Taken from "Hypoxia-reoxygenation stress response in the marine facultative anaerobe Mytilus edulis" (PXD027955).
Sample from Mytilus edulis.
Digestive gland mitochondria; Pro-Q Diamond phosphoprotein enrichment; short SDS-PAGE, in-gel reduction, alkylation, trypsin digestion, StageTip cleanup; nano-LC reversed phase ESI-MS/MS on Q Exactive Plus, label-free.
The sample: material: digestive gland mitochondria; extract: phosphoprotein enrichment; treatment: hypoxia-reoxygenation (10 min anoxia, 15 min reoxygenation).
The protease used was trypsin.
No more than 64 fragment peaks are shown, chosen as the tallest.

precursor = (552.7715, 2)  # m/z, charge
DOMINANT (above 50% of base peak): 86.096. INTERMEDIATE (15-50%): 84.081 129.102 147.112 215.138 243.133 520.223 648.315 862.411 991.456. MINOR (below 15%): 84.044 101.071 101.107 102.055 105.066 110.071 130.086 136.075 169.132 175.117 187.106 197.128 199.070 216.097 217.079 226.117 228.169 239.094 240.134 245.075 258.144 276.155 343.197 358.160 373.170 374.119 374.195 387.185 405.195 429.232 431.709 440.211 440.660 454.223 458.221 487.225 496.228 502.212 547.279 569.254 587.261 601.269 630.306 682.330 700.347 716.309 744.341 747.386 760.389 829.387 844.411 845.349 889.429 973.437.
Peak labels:
* 147.112 = y1
* 276.155 = y2
* 405.195 = y3
* 520.223 = y4
* 648.315 = y5
* 747.386 = y6
* 374.195 = y6²⁺
* 862.411 = y7
* 431.709 = y7²⁺
* 991.456 = y8
* 496.228 = y8²⁺
* 243.133 = b2
* 358.160 = b3
* 700.347 = b6
* 829.387 = b7
* 129.102 = y1-H2O
* 130.086 = y1-NH3
* 258.144 = y2-H2O
* 387.185 = y3-H2O
* 502.212 = y4-H2O
* 630.306 = y5-H2O
* 844.411 = y7-H2O
* 973.437 = y8-H2O
* 487.225 = y8-H2O²⁺
* 682.330 = b6-H2O
* 215.138 = a2
* 217.079 = internal-ED-CO
* 228.169 = internal-VK
* 245.075 = internal-ED
* 343.197 = internal-DVK
* 373.170 = internal-KDE
* 374.119 = internal-DEE
* 458.221 = internal-DVKD
* 84.044 = E-H2O immonium
* 84.081 = K-NH3 immonium
* 86.096 = L/I immonium
* 101.107 = K immonium
* 102.055 = E immonium
Candidates, best first:
1. IEDVKDEEK: 90%
PTMs: none
Chemical formula: C46H77N11O20
Mass error: -5.6 ppm
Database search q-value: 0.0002
Source protein: NAD-dependent epimerase/dehydratase domain-containing protein (MEDL_32712, A0A8S3SEA7)
Location: 409-417
Residues the ladder does not order: none